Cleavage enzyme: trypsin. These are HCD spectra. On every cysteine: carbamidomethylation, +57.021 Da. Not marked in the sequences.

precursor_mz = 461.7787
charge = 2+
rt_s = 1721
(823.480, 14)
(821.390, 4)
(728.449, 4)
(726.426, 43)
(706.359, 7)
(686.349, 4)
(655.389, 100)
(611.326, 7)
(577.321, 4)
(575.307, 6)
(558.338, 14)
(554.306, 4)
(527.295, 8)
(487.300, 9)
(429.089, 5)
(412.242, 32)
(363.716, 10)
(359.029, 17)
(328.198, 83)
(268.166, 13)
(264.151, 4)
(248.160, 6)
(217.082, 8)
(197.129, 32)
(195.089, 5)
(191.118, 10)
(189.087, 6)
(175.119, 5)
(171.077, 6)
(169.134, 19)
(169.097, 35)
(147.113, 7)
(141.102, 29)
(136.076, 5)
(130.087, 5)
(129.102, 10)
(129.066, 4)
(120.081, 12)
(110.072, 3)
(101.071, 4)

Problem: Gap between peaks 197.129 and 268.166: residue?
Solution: The peaks are 71.037 apart, matching alanine (A) with residue mass 71.037.

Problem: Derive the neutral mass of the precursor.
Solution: With 1.00728 as the proton mass, (m/z − 1.00728) × 2 = 921.543 Da.

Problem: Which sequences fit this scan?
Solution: VPAPASRPK (very high, 99%)

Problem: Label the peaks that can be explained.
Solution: 655.389: y6; 328.198: y6++; 726.426: y7; 169.097: internal PA; 197.129: b2; 412.242: y8++; 141.102: internal PA-CO; 169.134: a2; 558.338: y5; 823.480: y8; 268.166: b3; 363.716: y7++; 129.102: y1-H2O; 487.300: y4; 147.113: y1; 130.087: y1-NH3